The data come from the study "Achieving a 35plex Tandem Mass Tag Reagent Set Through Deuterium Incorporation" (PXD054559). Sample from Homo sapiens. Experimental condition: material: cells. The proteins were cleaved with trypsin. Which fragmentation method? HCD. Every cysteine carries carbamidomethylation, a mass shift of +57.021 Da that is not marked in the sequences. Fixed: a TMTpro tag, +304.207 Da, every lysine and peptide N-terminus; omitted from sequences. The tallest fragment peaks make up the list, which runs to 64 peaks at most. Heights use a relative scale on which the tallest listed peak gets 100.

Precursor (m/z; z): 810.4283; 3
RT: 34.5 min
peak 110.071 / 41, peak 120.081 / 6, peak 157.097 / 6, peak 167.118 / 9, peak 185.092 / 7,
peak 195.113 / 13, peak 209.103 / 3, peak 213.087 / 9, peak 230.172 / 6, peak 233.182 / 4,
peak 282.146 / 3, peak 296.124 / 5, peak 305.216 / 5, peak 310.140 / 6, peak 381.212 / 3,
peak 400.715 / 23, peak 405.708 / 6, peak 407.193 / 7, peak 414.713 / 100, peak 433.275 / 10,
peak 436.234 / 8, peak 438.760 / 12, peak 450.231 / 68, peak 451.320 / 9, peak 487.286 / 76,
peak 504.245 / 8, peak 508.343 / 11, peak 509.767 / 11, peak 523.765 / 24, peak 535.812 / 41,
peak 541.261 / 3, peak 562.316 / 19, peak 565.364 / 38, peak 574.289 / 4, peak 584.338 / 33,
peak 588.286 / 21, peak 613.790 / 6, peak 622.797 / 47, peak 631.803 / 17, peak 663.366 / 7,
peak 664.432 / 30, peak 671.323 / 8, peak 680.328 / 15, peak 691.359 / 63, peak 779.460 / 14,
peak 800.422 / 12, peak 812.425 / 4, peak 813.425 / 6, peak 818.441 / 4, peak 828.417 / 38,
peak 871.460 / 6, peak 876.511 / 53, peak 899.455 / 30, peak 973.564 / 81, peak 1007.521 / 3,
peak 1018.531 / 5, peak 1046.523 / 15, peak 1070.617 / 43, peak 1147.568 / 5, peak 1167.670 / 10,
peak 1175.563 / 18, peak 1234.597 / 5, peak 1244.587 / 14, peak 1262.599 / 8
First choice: QEEHAFESPPPPDVGGK
Certainty: 0.99
PTMs: only the fixed ones
Precursor error: +4.6 ppm
Cleavages seen: 16 of 16
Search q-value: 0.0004
Ions assigned:
  110.07 immonium H
  120.08 immonium F
  157.10 VG internal
  167.12 PP-CO internal
  185.09 SP internal
  195.11 PP internal
  209.10 HA internal
  213.09 PD internal
  282.15 SPP internal
  305.22 whole tag
  310.14 PPD internal
  405.71 b4-H2O^2
  407.19 PPPD internal
  414.71 b4^2
  433.28 b1
  438.76 y6^2
  450.23 b5^2
  451.32 y1
  487.29 y7^2
  504.25 PPPPD internal
  508.34 y2
  523.77 b6^2
  535.81 y8^2
  562.32 b2
  565.36 y3
  584.34 y9^2
  588.29 b7^2
  622.80 b8-H2O^2
  631.80 b8^2
  663.37 a3
  664.43 y4
  671.32 b9-H2O^2
  680.33 b9^2
  691.36 b3
  779.46 y5
  800.42 a4
  828.42 b4
  871.46 a5
  876.51 y6
  899.46 b5
  973.56 y7
  1018.53 a6
  1046.52 b6
  1070.62 y8
  1147.57 a7
  1167.67 y9
  1175.56 b7
  1234.60 a8
  1244.59 b8-H2O
  1262.60 b8